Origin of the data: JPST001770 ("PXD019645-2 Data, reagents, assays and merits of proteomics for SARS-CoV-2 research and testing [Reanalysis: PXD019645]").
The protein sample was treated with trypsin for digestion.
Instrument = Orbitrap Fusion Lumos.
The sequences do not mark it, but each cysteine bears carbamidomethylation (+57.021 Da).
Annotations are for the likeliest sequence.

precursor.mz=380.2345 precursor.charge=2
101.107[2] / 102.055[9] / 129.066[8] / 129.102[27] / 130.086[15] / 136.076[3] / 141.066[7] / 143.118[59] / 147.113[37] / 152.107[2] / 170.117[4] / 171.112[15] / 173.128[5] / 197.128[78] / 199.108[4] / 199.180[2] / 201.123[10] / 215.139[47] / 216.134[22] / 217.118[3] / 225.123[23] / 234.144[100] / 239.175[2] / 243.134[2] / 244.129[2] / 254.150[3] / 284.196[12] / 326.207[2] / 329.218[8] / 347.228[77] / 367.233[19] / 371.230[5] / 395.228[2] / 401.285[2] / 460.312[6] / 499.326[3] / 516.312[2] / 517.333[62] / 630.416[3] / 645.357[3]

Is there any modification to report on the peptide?
No, none to report.

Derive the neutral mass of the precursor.
The expression (m/z − 1.00728) × 2 evaluates to 758.454 Da.

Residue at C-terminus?
Lysine, i.e. K.

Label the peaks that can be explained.
147.113,y1
234.144,y2
347.228,y3
460.312,y4
517.333,y5
630.416,y6
243.134,b2
129.102,y1-H2O
130.086,y1-NH3
216.134,y2-H2O
217.118,y2-NH3
329.218,y3-H2O
499.326,y5-H2O
225.123,b2-H2O
395.228,b4-H2O
102.055,a1
215.139,a2
371.230,prec-H2O++
143.118,int. LG-CO
171.112,int. LG
173.128,int. LS-CO
201.123,int. LS
284.196,int. LGI
101.107,imm(K)

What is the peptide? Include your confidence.
ELGILSK (near certain)

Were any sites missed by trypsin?
Zero missed sites.

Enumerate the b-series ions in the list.
b2.

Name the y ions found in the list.
y1, y2, y3, y4, y5 and y6.

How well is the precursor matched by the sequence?
The deviation from the calculated m/z of 380.2342 is +0.8 ppm.